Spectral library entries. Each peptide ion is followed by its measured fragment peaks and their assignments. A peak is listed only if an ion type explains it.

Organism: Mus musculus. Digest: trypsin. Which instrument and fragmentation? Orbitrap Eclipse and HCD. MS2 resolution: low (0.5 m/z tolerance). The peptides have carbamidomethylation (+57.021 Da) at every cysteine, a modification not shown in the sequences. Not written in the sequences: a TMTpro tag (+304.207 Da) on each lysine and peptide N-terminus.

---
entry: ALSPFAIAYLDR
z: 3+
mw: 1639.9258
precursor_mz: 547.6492
moz: [376.4,403.4,446.6,489.5,558.5,566.4,576.5,577.6,637.5,750.7,820.6,821.7,891.8,968.8]
abundance: [15,12,14,29,69,54,84,7,100,46,23,58,49,17]
ion: ["b1","y3","b6^2+","b2","b3-H2O","y4","b3","b3 13C","y5","y6","b5","y7","b6","y8"]
Probability correct: 99%

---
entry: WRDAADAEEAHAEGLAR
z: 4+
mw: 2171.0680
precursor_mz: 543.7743
moz: [377.3,381.9,412.8,416.4,477.4,510.4,527.4,539.5,577.6,610.5,616.5,617.5,634.9,675.1,710.6,753.6,824.4]
abundance: [40,9,19,34,13,51,9,23,8,49,98,18,9,100,99,21,8]
ion: ["y7^2+","b3^2+","y8^2+","y4","y9^2+","b6^2+","y5-H2O","parent-H2O^4+","y11^2+","b8^2+","y6","y6 13C","y12^2+","b9^2+","b10^2+","y7","y8"]
Probability correct: 99%